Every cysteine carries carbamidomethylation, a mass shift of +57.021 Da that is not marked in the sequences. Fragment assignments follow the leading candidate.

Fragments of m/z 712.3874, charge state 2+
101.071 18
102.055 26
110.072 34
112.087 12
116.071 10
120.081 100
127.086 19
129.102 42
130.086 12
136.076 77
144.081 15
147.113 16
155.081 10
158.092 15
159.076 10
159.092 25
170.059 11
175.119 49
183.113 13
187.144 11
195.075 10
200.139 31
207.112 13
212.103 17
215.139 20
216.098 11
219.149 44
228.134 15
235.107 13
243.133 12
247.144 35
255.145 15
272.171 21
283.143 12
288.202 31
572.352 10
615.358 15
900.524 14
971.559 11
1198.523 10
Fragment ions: no assignments
Peptide candidates: no reliable match

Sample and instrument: The peptides come from proteins digested with trypsin. Precursors were fragmented using HCD.